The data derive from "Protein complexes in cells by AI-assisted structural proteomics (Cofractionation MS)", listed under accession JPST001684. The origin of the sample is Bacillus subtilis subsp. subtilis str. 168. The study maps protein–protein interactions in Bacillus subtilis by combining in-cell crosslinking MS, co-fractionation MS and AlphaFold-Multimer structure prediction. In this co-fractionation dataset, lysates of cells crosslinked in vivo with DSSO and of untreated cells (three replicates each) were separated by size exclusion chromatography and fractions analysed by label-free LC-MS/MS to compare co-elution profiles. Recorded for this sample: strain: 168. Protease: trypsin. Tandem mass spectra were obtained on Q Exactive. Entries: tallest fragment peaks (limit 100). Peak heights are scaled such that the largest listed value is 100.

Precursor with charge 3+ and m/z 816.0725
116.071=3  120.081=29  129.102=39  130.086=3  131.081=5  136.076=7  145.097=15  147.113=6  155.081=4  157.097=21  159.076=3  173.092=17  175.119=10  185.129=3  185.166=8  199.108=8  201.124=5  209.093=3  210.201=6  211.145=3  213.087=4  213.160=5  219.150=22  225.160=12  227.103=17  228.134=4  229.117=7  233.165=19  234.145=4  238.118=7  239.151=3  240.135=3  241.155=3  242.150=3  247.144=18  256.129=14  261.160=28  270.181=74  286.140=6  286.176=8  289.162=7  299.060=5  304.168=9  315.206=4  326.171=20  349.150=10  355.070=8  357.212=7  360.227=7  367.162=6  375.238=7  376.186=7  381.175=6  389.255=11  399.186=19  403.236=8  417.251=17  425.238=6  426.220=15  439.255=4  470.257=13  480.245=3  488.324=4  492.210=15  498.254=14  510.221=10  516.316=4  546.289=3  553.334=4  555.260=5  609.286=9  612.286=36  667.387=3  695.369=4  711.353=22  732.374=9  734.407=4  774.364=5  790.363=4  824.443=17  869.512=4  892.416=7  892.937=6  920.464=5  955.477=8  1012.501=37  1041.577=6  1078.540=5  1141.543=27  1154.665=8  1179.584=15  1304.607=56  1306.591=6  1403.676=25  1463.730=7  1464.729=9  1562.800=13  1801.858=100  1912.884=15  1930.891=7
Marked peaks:
1801.86: y16
270.18: b3
1304.61: y11
129.10: a2
1012.50: y9
612.29: y5
120.08: imm F
261.16: int. IF
1141.54: y10
1403.68: y12
219.15: int. FV-28
711.35: y6
157.10: b2
326.17: int. VEP
233.17: int. IF-28
399.19: int. PGTE[+14.0157]
247.14: int. FV
417.25: b4
824.44: y7
227.10: int. EP
426.22: y3
1912.88: y17-18
256.13: int. PGT
498.25: int. PGTE[+14.0157]V
389.26: a4
175.12: y1
185.17: int. VI-28
199.11: int. EP-28
955.48: y8
136.08: imm Y
229.12: int. VE
360.23: int. VIF
376.19: int. FVE
238.12: int. PGT-18
289.16: y2
1930.89: y17
286.14: int. VGE
213.16: int. VI
201.12: int. VE-28
555.26: y4
131.08: int. GT-28
516.32: b5
488.32: a5
155.08: int. PG
209.09: int. EP-18
159.08: int. GT
ID: GVIFVEPGTE[+14.0157]VYEGMIVGEHNR (confidence 80%)